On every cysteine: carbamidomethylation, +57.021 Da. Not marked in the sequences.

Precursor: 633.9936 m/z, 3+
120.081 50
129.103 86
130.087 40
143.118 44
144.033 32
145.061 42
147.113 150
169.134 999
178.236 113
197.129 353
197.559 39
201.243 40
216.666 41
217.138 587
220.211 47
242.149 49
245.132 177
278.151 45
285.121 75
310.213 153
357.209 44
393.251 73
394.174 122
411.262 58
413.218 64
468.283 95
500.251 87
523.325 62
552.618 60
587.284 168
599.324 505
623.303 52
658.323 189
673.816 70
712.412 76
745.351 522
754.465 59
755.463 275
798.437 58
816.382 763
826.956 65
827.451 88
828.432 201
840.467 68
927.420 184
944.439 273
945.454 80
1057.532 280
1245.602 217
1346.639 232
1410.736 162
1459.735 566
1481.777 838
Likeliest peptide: LMPVLTGMLQASASSHEK, probability 99%
Modifications: none; Molecular formula: C81H138N22O26S2; Monoisotopic mass: 1898.9594 Da; Source protein: Synembryn-A isoform X1 (LOC113508191, A0A7E5X3J2); Measured neutral mass: 1898.959 Da
Assigned peaks:
- int(PV-CO), 169.134
- y8, 816.382
- a2, 217.138
- y14, 1459.735
- y7, 745.351
- int(PVLTGM), 599.324
- int(PV), 197.129
- y10, 1057.532
- y9, 944.439
- y13, 1346.639
- y12, 1245.602
- y16^2, 828.432
- y6, 658.323
- y9-NH3, 927.420
- b2, 245.132
- y5, 587.284
- int(PVL), 310.213
- y1, 147.113
- int(PVLTG), 468.283
- y4, 500.251
- y1-H2O, 129.103
- b7, 712.412
- y13^2, 673.816
- y3, 413.218
- int(PVLT), 411.262
- y12^2, 623.303
- y1-NH3, 130.087

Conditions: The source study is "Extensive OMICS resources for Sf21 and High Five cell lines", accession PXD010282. Species in the dataset: Spodoptera frugiperda and Trichoplusia ni. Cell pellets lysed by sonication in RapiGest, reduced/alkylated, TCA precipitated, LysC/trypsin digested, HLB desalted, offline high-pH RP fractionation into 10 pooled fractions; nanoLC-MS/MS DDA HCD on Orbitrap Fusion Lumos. The protease here was trypsin. Peaks come from MaxQuant's processed lists, in which most multiply charged fragments are given as 1+.